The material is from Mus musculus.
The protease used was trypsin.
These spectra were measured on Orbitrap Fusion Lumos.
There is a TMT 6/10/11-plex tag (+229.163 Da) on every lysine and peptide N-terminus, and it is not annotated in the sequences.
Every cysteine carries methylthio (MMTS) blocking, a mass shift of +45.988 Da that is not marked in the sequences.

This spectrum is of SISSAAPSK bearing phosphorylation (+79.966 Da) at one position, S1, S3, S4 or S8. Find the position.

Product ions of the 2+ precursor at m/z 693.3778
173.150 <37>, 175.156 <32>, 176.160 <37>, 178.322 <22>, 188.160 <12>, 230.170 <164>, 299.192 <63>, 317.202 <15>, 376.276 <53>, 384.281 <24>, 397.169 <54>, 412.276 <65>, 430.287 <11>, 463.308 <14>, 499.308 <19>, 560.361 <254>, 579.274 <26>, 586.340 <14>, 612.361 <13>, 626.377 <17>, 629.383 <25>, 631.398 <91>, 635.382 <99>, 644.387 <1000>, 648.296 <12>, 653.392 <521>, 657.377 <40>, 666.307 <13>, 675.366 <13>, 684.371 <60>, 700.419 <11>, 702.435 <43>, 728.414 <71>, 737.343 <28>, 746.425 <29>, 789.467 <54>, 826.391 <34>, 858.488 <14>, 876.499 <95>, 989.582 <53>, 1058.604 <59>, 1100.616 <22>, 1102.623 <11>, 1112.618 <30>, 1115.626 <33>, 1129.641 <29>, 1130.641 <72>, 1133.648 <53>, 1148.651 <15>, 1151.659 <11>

The modification is assigned to S1: S[Phospho]ISSAAPSK. With the modification on S1 there is a fit to b1 at 397.169, y7 at 876.499 and y8 at 989.582; with it on S3 there is not. Modification at S1 explains b1 at 397.169, y6 at 789.467 and y7 at 876.499; modification at S4 does not. It is S1, and not S8, that fits y3 at 560.361, y4 at 631.398 and y7 at 876.499.

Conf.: 0.99
Fragment annotation: 230.170 is tag ion; 376.276 is y1; 397.169 is b1; 412.276 is b2-H3PO4; 463.308 is y2; 499.308 is b3-H3PO4; 560.361 is y3; 579.274 is b3-H2O; 586.340 is b4-H3PO4; 631.398 is y4; 644.387 is precursor-H3PO4++; 657.377 is b5-H3PO4; 666.307 is b4-H2O; 684.371 is precursor-H2O++; 702.435 is y5; 728.414 is b6-H3PO4; 737.343 is b5-H2O; 789.467 is y6; 826.391 is b6; 858.488 is y7-H2O; 876.499 is y7; 989.582 is y8